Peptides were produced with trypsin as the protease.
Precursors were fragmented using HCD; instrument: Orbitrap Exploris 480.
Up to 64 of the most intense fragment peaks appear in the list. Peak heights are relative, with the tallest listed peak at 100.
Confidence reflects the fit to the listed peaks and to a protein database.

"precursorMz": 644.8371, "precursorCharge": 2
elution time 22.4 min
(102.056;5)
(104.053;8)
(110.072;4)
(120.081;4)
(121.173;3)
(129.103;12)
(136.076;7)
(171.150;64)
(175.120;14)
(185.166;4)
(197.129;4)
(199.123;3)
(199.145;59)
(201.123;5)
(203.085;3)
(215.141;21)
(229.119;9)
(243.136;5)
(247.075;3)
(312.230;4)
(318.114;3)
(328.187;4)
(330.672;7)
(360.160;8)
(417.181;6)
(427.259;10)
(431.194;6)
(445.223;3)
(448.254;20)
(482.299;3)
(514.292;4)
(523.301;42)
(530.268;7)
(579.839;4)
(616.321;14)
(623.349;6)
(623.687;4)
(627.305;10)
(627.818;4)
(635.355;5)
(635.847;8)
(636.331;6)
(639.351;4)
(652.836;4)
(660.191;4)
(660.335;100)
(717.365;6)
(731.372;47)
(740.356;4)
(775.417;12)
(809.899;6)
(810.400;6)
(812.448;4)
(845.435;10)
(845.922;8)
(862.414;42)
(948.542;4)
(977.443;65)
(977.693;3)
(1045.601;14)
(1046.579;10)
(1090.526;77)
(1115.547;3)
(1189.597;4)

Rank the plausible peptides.
VVLDMAPDATTR
How sure: 99%
Other candidates: nothing close

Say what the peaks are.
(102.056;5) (n/a)
(104.053;8) (immonium M)
(110.072;4) (n/a)
(120.081;4) (n/a)
(121.173;3) (n/a)
(129.103;12) (n/a)
(136.076;7) (n/a)
(171.150;64) (a2+)
(175.120;14) (y1+)
(185.166;4) (n/a)
(197.129;4) (n/a)
(199.123;3) (n/a)
(199.145;59) (b2+)
(201.123;5) (internal LD-CO)
(203.085;3) (internal MA)
(215.141;21) (n/a)
(229.119;9) (internal LD)
(243.136;5) (n/a)
(247.075;3) (internal DM)
(312.230;4) (b3+)
(318.114;3) (internal DMA)
(328.187;4) (internal VLD)
(330.672;7) (y6++)
(360.160;8) (internal LDM)
(417.181;6) (n/a)
(427.259;10) (b4+)
(431.194;6) (n/a)
(445.223;3) (n/a)
(448.254;20) (y4+)
(482.299;3) (n/a)
(514.292;4) (n/a)
(523.301;42) (n/a)
(530.268;7) (n/a)
(579.839;4) (n/a)
(616.321;14) (n/a)
(623.349;6) (n/a)
(623.687;4) (n/a)
(627.305;10) (n/a)
(627.818;4) (n/a)
(635.355;5) (n/a)
(635.847;8) (n/a)
(636.331;6) (n/a)
(639.351;4) (n/a)
(652.836;4) (n/a)
(660.191;4) (n/a)
(660.335;100) (y6+)
(717.365;6) (n/a)
(731.372;47) (y7+)
(740.356;4) (n/a)
(775.417;12) (n/a)
(809.899;6) (n/a)
(810.400;6) (n/a)
(812.448;4) (n/a)
(845.435;10) (n/a)
(845.922;8) (n/a)
(862.414;42) (y8+)
(948.542;4) (n/a)
(977.443;65) (y9+)
(977.693;3) (n/a)
(1045.601;14) (n/a)
(1046.579;10) (n/a)
(1090.526;77) (y10+)
(1115.547;3) (n/a)
(1189.597;4) (y11+)

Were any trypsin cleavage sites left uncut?
No missed sites.

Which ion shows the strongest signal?
You are looking at y6+ at m/z 660.335, which corresponds to the last 6 residues (PDATTR), charge 1+.

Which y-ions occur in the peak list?
y1, y4, y6, y7, y8, y9, y10 and y11.

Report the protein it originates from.
Colicin transporter (C3Y92_00180, A0A4V0YQB7, Solidesulfovibrio carbinolicus), residues 336 to 347.